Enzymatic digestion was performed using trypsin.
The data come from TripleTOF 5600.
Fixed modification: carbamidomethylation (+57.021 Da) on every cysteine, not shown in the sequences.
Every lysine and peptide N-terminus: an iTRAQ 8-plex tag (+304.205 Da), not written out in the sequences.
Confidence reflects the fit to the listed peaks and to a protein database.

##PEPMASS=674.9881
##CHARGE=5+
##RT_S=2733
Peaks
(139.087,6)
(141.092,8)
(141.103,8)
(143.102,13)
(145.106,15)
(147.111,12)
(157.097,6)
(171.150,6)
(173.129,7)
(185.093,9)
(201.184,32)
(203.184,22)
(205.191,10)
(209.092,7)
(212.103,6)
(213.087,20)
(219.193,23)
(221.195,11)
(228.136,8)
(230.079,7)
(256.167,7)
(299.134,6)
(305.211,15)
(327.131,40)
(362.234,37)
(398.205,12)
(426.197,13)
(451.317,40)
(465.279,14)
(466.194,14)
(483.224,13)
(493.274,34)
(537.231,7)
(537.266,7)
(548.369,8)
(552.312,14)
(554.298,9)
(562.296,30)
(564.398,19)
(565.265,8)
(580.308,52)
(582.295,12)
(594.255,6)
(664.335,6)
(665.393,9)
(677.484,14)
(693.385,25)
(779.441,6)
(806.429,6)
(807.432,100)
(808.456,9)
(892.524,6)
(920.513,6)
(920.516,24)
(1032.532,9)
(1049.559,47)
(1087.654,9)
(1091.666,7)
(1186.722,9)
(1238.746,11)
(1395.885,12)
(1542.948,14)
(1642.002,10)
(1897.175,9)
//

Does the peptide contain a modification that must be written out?
No, there is none to report.

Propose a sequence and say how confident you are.
GMSLNLEPDNVGVVVFGNDKLIK [99%]

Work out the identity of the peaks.
m/z 157.097: internal VG
m/z 185.093: internal PD-CO
m/z 213.087: internal PD
m/z 228.136: internal LN
m/z 230.079: internal DN
m/z 256.167: internal VGV
m/z 305.211: whole tag
m/z 327.131: internal PDN
m/z 362.234: b1
m/z 426.197: internal PDNV
m/z 451.317: y1
m/z 465.279: a2
m/z 493.274: b2
m/z 552.312: a3
m/z 562.296: b3-H2O
m/z 564.398: y2
m/z 580.308: b3
m/z 665.393: a4
m/z 677.484: y3
m/z 693.385: b4
m/z 779.441: a5
m/z 807.432: b5
m/z 892.524: a6
m/z 920.516: b6
m/z 1032.532: b7-NH3
m/z 1049.559: b7
m/z 1395.885: y7
m/z 1542.948: y8
m/z 1642.002: y9
m/z 1897.175: y12

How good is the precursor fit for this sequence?
The error is -1.7 ppm relative to the theoretical m/z of 674.9892.

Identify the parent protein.
ATP synthase F(1) complex subunit alpha, mitochondrial (Atp5f1a, Q03265), residues 104 to 126.